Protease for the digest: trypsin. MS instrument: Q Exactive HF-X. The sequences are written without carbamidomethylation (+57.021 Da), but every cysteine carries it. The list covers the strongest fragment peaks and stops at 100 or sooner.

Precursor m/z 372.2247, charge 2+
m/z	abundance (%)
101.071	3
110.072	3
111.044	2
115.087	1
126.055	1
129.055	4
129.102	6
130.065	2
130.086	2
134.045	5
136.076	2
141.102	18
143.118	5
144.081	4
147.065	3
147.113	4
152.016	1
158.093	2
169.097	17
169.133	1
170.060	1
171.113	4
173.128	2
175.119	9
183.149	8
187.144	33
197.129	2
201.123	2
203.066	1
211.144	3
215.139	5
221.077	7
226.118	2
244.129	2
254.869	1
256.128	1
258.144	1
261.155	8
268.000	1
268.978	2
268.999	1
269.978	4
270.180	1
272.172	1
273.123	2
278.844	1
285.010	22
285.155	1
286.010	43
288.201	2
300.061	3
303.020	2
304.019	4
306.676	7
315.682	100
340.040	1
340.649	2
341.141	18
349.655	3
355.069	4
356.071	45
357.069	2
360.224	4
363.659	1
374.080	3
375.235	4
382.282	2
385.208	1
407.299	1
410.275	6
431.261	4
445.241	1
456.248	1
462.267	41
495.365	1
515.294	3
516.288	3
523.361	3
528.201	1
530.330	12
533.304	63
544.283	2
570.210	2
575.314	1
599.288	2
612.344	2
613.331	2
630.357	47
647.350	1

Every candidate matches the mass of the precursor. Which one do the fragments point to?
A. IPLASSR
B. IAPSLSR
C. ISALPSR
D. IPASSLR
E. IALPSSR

Candidate D: IPASSLR. Matching b and y ions: 5 for A, 5 for B, 4 for C, 9 for D and 3 for E.

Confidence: 0.99
Fragment matches:
ion	m/z
y6++	315.682
y5	533.304
y6	630.357
y4	462.267
internal PA-CO	141.102
internal PA	169.097
y1	175.119
a2	183.149
y6-H2O++	306.676
y3	375.235
b2	211.144
y5-H2O	515.294
internal SL-CO	173.128
y1-NH3	158.093
y6-NH3	613.331
y6-H2O	612.344
internal SL	201.123
y2	288.201
y4-NH3	445.241
internal PAS	256.128
b5	456.248